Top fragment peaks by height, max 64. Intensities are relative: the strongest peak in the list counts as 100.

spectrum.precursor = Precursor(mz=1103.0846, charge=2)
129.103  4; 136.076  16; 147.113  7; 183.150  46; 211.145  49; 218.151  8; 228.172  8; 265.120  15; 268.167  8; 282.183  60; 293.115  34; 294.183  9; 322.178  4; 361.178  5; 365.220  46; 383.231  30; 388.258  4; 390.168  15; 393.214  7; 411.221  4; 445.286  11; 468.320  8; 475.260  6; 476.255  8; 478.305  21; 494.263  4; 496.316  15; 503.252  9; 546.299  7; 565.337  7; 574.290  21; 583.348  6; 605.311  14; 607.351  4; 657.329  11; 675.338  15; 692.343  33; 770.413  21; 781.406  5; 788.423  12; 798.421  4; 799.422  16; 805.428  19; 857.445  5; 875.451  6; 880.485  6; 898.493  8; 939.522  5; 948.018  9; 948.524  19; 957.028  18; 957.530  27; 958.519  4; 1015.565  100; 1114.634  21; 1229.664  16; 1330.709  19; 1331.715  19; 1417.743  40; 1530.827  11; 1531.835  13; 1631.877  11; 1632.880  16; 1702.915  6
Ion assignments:
  1015.565 y(10)
  282.183 internal PLA
  211.145 internal PL
  183.150 internal PL-CO
  1417.743 y(14)
  293.115 b(2)
  692.343 y(7)
  383.231 internal PLAT
  957.530 y(19)^2+i
  574.290 b(5)
  1114.634 y(11)
  770.413 b(7)-H2O
  805.428 y(8)
  1331.715 y(13)+i
  1330.709 y(13)
  948.524 y(19)-NH3^2
  957.028 y(19)^2
  136.076 Imm-Y
  1229.664 y(12)
  1632.880 y(16)+i
  496.316 internal PLATL
  390.168 b(3)
  265.120 a(2)
  675.338 b(6)
  605.311 y(6)
  1531.835 y(15)+i
  788.423 b(7)
  1530.827 y(15)
  657.329 b(6)-H2O
  1631.877 y(16)
  503.252 b(4)
  948.018 y(19)-H2O^2
  218.151 y(2)
  546.299 a(5)
  147.113 y(1)
  1702.915 y(17)
  475.260 a(4)
  583.348 internal PLATLS
  875.451 b(8)
  857.445 b(8)-H2O
  388.258 y(4)
  129.103 y(1)-H2O
Candidates, best first:
#1 YEPLATLSTDVPILSC[Carbamidomethyl]GGLAK (confident, 99%)
Modified residues: carbamidomethylation on C16; Molecular formula: C98H161N23O32S; Theoretical neutral mass: 2204.1399 Da; Mass error: +6.7 ppm; Species: Homo sapiens; Residues whose order the peaks leave open: Y1-E2, P12-I13, C16-G17, G18-L19

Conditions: The sample was prepared from Homo sapiens. Sample conditions: method: Q Exactive, LC-MS/MS. The protein sample was treated with trypsin for digestion. How were the ions fragmented? By HCD.